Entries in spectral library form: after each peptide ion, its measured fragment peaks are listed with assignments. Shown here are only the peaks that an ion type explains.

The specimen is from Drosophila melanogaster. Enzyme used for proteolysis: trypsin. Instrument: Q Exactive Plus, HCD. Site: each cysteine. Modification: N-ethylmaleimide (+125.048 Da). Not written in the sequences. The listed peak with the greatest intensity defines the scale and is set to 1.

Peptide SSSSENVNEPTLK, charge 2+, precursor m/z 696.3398
102.056 (0.09) <E immonium>; 129.103 (0.30) <y1-H2O>; 130.087 (0.13) <y1-NH3>; 147.077 (0.26) <a2>;
147.113 (0.34) <y1>; 157.061 (0.17) <b2-H2O>; 175.072 (0.36) <b2>; 199.072 (0.10) <internal SE-H2O>;
217.082 (0.08) <internal SE>; 244.093 (0.36) <b3-H2O>; 260.198 (0.13) <y2>; 286.104 (0.16) <internal SSE-H2O>;
304.114 (0.07) <internal SSE>; 331.125 (0.21) <b4-H2O>; 440.287 (0.07) <y4-H2O>; 458.298 (0.83) <y4>;
460.167 (0.12) <b5-H2O>; 575.197 (0.07) <b6-NH3>; 587.341 (0.17) <y5>; 600.300 (0.08) <y11-H2O++>;
673.278 (0.08) <b7-H2O>; 691.288 (0.10) <b7>; 701.384 (1.00) <y6>; 800.452 (0.42) <y7>;
914.494 (0.62) <y8>; 934.376 (0.07) <b9>; 1043.539 (0.27) <y9>; 1130.571 (0.31) <y10>;
1217.603 (0.23) <y11>
P(correct): 99%

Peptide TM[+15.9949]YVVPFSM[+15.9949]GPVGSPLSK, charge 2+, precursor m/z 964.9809
136.076 (0.10) <Y immonium>; 147.113 (0.04) <y1>; 173.129 (0.04) <internal LS-CO>; 185.092 (0.03) <b2-CH4SO>;
197.129 (0.04) <internal VP>; 201.124 (0.04) <internal LS>; 234.145 (0.04) <y2>; 249.091 (0.35) <b2>;
263.139 (0.03) <internal YV>; 311.107 (0.04) <internal M[+15.9949]Y>; 348.158 (0.06) <b3-CH4SO>; 410.174 (0.06) <internal M[+15.9949]YV>;
412.154 (0.35) <b3>; 444.284 (0.09) <y4>; 447.226 (0.03) <b4-CH4SO>; 483.228 (0.22) <a4>;
493.212 (0.08) <b4-H2O>; 511.223 (0.59) <b4>; 546.294 (0.04) <b5-CH4SO>; 582.297 (0.12) <a5>;
588.336 (0.07) <y6>; 592.280 (0.09) <b5-H2O>; 610.292 (0.23) <b5>; 660.339 (0.11) <y13++>;
709.873 (0.05) <y14++>; 784.459 (0.03) <y8>; 841.481 (0.06) <y9>; 854.418 (0.03) <b7>;
988.513 (0.03) <y10>; 1075.547 (0.08) <y11>; 1255.672 (0.26) <y13-CH4SO>; 1301.662 (0.06) <y13-H2O>;
1319.670 (1.00) <y13>; 1354.741 (0.04) <y14-CH4SO>; 1418.740 (0.19) <y14>; 1517.807 (0.03) <y15>;
1680.874 (0.06) <y16>
P(correct): 99%

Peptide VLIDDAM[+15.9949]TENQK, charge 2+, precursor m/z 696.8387
129.103 (0.06) <y1-H2O>; 130.087 (0.03) <y1-NH3>; 147.113 (0.06) <y1>; 185.165 (0.84) <a2>;
199.181 (0.09) <internal LI-CO>; 201.124 (0.04) <internal ID-CO>; 213.160 (1.00) <b2>; 227.176 (0.05) <internal LI>;
229.118 (0.09) <internal ID>; 258.145 (0.03) <y2-NH3>; 275.171 (0.04) <y2>; 326.244 (0.06) <b3>;
342.203 (0.03) <internal LID>; 344.145 (0.06) <internal IDD>; 372.189 (0.02) <y3-NH3>; 389.215 (0.13) <y3>;
415.183 (0.02) <internal IDDA>; 441.271 (0.03) <b4>; 449.134 (0.02) <internal DDAM[+15.9949]>; 518.258 (0.05) <y4>;
534.220 (0.01) <y9++>; 556.298 (0.02) <b5>; 558.763 (0.02) <y10-CH4SO++>; 581.757 (0.06) <y10-H2O++>;
590.762 (0.16) <y10++>; 602.281 (0.01) <y5-NH3>; 619.305 (0.14) <y5>; 647.304 (0.03) <y11++>;
702.342 (0.03) <y6-CH4SO>; 766.340 (0.10) <y6>; 773.379 (0.03) <y7-CH4SO>; 837.378 (0.13) <y7>;
888.407 (0.04) <y8-CH4SO>; 952.405 (0.20) <y8>; 1003.434 (0.12) <y9-CH4SO>; 1049.420 (0.03) <y9-H2O>;
1050.411 (0.03) <y9-NH3>; 1067.432 (0.56) <y9>; 1116.518 (0.11) <y10-CH4SO>; 1162.506 (0.02) <y10-H2O>;
1163.499 (0.03) <y10-NH3>; 1180.516 (0.42) <y10>; 1293.603 (0.02) <y11>
P(correct): 99%

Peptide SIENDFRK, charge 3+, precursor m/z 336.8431
84.045 (0.07) <E-H2O immonium>; 84.081 (0.06) <K-NH3 immonium>; 86.097 (1.00) <L/I immonium>; 87.056 (0.05) <N immonium>;
102.056 (0.08) <E immonium>; 112.087 (0.02) <R-NH3 immonium>; 120.081 (0.14) <F immonium>; 129.103 (0.04) <y1-H2O>;
130.087 (0.02) <y1-NH3>; 147.113 (0.03) <y1>; 173.129 (0.43) <a2>; 201.124 (0.04) <b2>;
225.645 (0.05) <y3++>; 303.215 (0.02) <y2>; 340.180 (0.04) <y5++>; 395.696 (0.28) <y6-H2O++>;
404.701 (0.10) <y6++>; 461.243 (0.03) <y7++>; 565.309 (0.04) <y4>; 679.352 (0.03) <y5>
P(correct): 99%

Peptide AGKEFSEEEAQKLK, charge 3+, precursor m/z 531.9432
120.081 (0.22) <b3-H2O++>; 129.066 (0.12) <b2>; 129.103 (1.00) <y1-H2O>; 130.087 (0.22) <y1-NH3>;
147.113 (0.40) <y1>; 185.092 (0.25) <b4-NH3++>; 260.197 (0.16) <y2>; 294.198 (0.14) <y5++>;
349.714 (0.19) <y6-H2O++>; 386.204 (0.16) <b4>; 388.292 (0.17) <y3>; 414.235 (0.21) <y7-H2O++>;
423.241 (0.11) <y7++>; 489.257 (0.15) <y12+++>; 508.264 (0.18) <y13+++>; 508.598 (0.19) <y13+++ isotope>;
516.351 (0.22) <y4>; 525.939 (0.19) <p-H2O+++>; 526.273 (0.21) <p-NH3+++>; 587.388 (0.50) <y5>;
604.812 (0.15) <y10++>; 620.304 (0.18) <b6>; 660.327 (0.17) <y11-H2O++>; 669.334 (0.24) <y11++>;
716.430 (0.39) <y6>; 733.376 (0.14) <y12++>; 749.344 (0.24) <b7>; 761.892 (0.15) <y13++>;
845.473 (0.25) <y7>; 878.396 (0.15) <b8>
P(correct): 99%